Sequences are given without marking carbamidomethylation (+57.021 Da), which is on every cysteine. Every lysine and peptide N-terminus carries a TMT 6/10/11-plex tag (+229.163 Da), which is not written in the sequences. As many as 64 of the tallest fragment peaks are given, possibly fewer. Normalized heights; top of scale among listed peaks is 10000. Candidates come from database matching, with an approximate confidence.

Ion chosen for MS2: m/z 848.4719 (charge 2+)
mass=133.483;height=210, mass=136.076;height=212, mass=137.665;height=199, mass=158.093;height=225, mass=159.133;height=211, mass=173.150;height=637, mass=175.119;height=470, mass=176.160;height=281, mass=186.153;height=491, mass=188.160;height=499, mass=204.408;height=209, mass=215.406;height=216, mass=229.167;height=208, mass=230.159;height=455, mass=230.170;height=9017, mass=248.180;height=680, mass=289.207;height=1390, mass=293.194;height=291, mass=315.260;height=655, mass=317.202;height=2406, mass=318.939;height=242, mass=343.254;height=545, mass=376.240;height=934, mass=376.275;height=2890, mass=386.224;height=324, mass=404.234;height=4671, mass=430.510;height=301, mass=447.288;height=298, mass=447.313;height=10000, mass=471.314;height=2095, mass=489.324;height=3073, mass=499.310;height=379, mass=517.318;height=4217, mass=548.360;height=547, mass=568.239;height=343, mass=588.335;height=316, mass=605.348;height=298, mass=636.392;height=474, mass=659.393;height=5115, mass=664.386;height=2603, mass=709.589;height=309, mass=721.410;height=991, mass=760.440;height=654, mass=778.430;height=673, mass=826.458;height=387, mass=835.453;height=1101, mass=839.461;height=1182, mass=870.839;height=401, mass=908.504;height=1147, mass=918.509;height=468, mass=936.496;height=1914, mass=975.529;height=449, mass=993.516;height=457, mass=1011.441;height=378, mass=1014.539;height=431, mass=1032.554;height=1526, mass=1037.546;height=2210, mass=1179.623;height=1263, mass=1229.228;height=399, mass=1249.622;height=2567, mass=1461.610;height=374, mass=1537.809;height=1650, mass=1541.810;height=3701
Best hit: SSLFGGGTTPDAK
ID confidence: 99%
Other candidates: none in contention
Mods: only the fixed ones
Cleavages seen: 11 of 12
Measured neutral mass: 1694.929 Da
Peptide ends: one end was not made by the enzyme
Fragment assignments: {"230.170": "whole tag", "289.207": "a1", "317.202": "b1", "376.240": "a2", "376.275": "y1", "386.224": "b2-H2O", "404.234": "b2", "447.313": "y2", "489.324": "a3", "499.310": "b3-H2O", "517.318": "b3", "636.392": "a4", "659.393": "y4", "664.386": "b4", "721.410": "b5", "760.440": "y5", "778.430": "b6", "835.453": "b7", "839.461": "parent-H2O²⁺", "908.504": "a8", "918.509": "y7", "936.496": "b8", "975.529": "y8", "1014.539": "y9-H2O", "1032.554": "y9", "1037.546": "b9", "1179.623": "y10", "1249.622": "b11"}

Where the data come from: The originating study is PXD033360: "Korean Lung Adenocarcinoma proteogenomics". Origin (species): Homo sapiens. Conditions of this sample: material: lung tissue; clinical group: never-smoker lung adenocarcinoma without EGFR or ALK alteration; extract: tryptic peptides, high-pH reversed-phase fraction, global proteome; fraction: 10. Proteins were proteolysed with trypsin. The instrument in this experiment was Q Exactive; ions were fragmented by HCD.